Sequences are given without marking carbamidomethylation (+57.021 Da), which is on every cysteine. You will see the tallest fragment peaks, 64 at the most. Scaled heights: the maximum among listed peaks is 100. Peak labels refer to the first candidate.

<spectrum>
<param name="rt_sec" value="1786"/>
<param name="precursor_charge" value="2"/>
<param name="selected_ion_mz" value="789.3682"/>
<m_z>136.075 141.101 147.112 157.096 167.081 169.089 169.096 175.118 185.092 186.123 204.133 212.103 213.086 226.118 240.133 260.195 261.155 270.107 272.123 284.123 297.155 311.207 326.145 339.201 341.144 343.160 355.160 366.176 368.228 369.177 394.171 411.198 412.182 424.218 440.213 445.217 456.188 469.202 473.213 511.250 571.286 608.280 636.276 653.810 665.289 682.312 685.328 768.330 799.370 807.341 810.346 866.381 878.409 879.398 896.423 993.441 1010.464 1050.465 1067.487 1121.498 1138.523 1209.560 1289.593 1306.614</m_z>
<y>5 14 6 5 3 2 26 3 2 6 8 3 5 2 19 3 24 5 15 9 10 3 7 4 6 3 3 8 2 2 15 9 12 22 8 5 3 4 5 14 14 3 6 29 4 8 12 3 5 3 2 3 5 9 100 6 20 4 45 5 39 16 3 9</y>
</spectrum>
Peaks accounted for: 147.112 = y1 +K, 204.133 = y2 +G, 261.155 = y3 +G, 424.218 = y4 +Y, 571.286 = y5 +F, 685.328 = y6 +N, 799.370 = y7 +N, 896.423 = y8 +P, 1010.464 = y9 +N, 1067.487 = y10 +G, 1138.523 = y11 +A, 1209.560 = y12 +A, 1306.614 = y13 +P, 653.810 = y13++, 157.096 = b2 +VG, 272.123 = b3 +D, 369.177 = b4 +P, 440.213 = b5 +A, 511.250 = b6 +A, 682.312 = b8 +GN, 186.123 = y2-H2O, 879.398 = y8-NH3, 993.441 = y9-NH3, 1050.465 = y10-NH3, 1121.498 = y11-NH3, 1289.593 = y13-NH3, 665.289 = b8-NH3, 141.101 = int(PA-CO), 169.096 = int(PA), 185.092 = int(DP-CO), 212.103 = int(NP), 213.086 = int(DP), 240.133 = int(PAA), 270.107 = int(GDP), 284.123 = int(DPA), 297.155 = int(PAAG), 326.145 = int(NPN), 341.144 = int(GDPA), 355.160 = int(DPAA), 411.198 = int(PAAGN), 473.213 = int(PNNF), 636.276 = int(PNNFY), 136.075 = immonium Y
First choice: VGDPAAGNPNNFYGGK
Probability correct: 0.99
Mods: none; Formula: C69H100N20O23; Calculated mass: 1576.7270 Da; Precursor mass error: -3.3 ppm; Intensity explained: 86%; Backbone bonds with an ion: 14 of 15; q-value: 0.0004; From protein: Porin (Fjoh_1779, A5FJ03); Residues: 456-471; Protein's organism: Flavobacterium johnsoniae; Precursor neutral mass: 1576.722 Da; Order taken from the database: V1-G2

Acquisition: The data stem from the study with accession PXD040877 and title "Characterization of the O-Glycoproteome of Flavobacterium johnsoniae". The material is from Flavobacterium johnsoniae UW101. Conditions of this sample: strain: UW101; extract: SDS-PAGE gel bands, trypsin digest. Enzyme used for proteolysis: trypsin. The data come from Orbitrap Fusion Lumos.